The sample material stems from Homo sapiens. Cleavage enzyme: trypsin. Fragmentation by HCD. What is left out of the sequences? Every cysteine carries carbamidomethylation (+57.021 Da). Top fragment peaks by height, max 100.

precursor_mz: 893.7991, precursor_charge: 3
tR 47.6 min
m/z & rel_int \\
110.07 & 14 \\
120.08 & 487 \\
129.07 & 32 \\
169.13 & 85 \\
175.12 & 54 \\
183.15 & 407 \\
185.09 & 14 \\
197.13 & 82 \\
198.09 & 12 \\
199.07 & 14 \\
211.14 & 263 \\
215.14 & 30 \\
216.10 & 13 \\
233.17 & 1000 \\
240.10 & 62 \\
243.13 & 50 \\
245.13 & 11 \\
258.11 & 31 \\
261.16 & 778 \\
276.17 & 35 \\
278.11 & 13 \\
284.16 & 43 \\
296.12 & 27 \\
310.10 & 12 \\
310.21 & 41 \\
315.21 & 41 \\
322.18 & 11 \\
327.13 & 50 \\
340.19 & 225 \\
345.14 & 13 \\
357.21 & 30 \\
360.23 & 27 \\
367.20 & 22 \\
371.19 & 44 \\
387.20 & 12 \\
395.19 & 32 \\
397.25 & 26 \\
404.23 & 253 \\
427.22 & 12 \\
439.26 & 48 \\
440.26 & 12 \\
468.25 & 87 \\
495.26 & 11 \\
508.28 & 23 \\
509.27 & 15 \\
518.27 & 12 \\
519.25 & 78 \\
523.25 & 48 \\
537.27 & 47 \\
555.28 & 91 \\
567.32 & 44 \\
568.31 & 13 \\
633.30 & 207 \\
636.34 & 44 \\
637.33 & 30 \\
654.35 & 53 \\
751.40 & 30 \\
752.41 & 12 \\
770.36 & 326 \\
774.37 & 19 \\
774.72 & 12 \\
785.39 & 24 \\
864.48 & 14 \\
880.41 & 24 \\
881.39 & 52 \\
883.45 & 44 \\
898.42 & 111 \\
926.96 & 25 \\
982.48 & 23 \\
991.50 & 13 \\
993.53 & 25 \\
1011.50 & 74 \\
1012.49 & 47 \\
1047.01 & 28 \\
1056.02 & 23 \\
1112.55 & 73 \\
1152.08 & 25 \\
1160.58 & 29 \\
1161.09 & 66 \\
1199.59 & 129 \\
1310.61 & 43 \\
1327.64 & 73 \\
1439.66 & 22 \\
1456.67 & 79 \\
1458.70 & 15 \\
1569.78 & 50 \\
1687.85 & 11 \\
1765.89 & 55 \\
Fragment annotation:
175.12 y1+ +R
276.17 y2+ +T
404.23 y3+ +Q
519.25 y4+ +N[Deamidated]
633.30 y5+ +N
770.36 y6+ +H
898.42 y7+ +Q
1011.50 y8+ +L
1112.55 y9+ +T
1199.59 y10+ +S
1327.64 y11+ +Q
1456.67 y12+ +E
1569.78 y13+ +L
785.39 y13++
1765.89 y15+ +PV
883.45 y15++
926.96 y16++ +S
1160.58 y20++
261.16 b2+ +FL
360.23 b3+ +V
387.20 y3-NH3+
880.41 y7-H2O+
881.39 y7-NH3+
1310.61 y11-NH3+
1439.66 y12-NH3+
982.48 y17-NH3++
1047.01 y18-NH3++
1152.08 y20-NH3++
233.17 a2+
169.13 int VP-CO
183.15 int PL-CO
185.09 int SP
197.13 int VP
198.09 int QS-H2O
211.14 int PL
215.14 int TL
216.10 int QS
240.10 int EQ-H2O
243.13 int LE
258.11 int EQ
284.16 int SPV
310.21 int LVP
322.18 int PLE-H2O
327.13 int EQS-H2O
340.19 int PLE
345.14 int EQS
371.19 int LEQ
397.25 int SPVL
439.26 int VPLE
468.25 int PLEQ
555.28 int PLEQS
567.32 int PVLEQ
654.35 int PVLEQS
110.07 immonium H
120.08 immonium F
1161.09 y20++ isotope
Likeliest peptide: FLVPLEQSPVLEQSTLQHNN[Deamidated]QTR (confidence 90%); FLVPLEQSPVLEQSTLQHN[Deamidated]NQTR (confidence 5%)
The peaks do not settle the modification site.
Modified residues: deamidation on N20 | Molecular formula: C117H187N33O39 | Calculated monoisotopic mass: 2678.3664 Da | Bond coverage: 17 of 22 | Protein's organism: Homo sapiens | Neutral mass: 2678.375 Da